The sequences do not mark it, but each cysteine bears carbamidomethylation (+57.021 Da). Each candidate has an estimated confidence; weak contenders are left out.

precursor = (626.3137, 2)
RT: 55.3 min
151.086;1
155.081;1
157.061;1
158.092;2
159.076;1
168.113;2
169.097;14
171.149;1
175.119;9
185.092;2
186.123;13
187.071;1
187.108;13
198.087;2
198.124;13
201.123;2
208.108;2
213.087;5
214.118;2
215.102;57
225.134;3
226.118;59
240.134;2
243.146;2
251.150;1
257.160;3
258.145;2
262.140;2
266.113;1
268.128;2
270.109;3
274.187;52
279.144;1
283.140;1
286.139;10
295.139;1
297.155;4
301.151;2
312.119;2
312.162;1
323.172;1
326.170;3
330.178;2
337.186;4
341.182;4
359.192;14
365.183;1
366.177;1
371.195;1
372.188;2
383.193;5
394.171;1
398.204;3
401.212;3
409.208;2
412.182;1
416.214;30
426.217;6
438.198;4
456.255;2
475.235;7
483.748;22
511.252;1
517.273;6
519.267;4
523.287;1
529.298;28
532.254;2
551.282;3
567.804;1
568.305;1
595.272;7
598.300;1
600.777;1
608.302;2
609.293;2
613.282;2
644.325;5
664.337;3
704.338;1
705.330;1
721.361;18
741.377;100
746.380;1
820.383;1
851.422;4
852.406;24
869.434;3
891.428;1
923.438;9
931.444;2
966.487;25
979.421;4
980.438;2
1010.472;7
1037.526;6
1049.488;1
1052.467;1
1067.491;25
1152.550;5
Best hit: VDAPQPDIGPDK
Confidence: 99%
Mods: none; Formula: C54H86N14O20; Calculated mass: 1250.6143 Da; Precursor error: -1.1 ppm; Intensity explained: 69%; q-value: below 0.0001; Protein: Photosynthetic apparatus regulatory protein RegA (regA, A0A5C6)
Identified fragments:
m/z 155.081: int. GP
m/z 159.076: int. DA-CO
m/z 169.097: int. AP
m/z 185.092: int. PD-CO
m/z 187.071: int. DA
m/z 187.108: a2
m/z 198.124: int. PQ-CO
m/z 213.087: int. PD
m/z 215.102: b2
m/z 226.118: int. PQ
m/z 258.145: a3
m/z 262.140: y2
m/z 268.128: b3-H2O
m/z 270.109: int. GPD
m/z 286.139: b3
m/z 297.155: int. APQ
m/z 323.172: int. PQP
m/z 326.170: int. PDI
m/z 341.182: y3-H2O
m/z 359.192: y3
m/z 365.183: b4-H2O
m/z 371.195: y7++
m/z 383.193: b4
m/z 398.204: y4-H2O
m/z 412.182: int. DAPQ
m/z 416.214: y4
m/z 426.217: y8-H2O++
m/z 438.198: int. PQPD
m/z 475.235: y9-NH3++
m/z 483.748: y9++
m/z 511.252: b5
m/z 519.267: y10++
m/z 529.298: y5
m/z 551.282: int. PQPDI
m/z 595.272: int. PDIGPD
m/z 608.302: b6
m/z 644.325: y6
m/z 741.377: y7
m/z 851.422: y8-H2O
m/z 852.406: y8-NH3
m/z 869.434: y8
m/z 966.487: y9
m/z 1037.526: y10
m/z 1152.550: y11
Further peaks fit a co-eluting peptide: GKGSAMGFGADVR [z=2] - y1 175.119, b2 186.123, b3 243.146, y2 274.187, b4 330.178, b5 401.212, y5 517.273, b6 532.254, y6 664.337, y7 721.361, y9 923.438, y10 1010.472, y11 1067.491

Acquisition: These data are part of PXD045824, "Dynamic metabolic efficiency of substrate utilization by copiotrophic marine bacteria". Species in the dataset: Alteromonas macleodii and Ruegeria pomeroyi DSS-3. Recorded for this sample: strain: DSS-3; material: cells; medium: acetate. The peptides result from digestion with trypsin. Instrument = Orbitrap Fusion.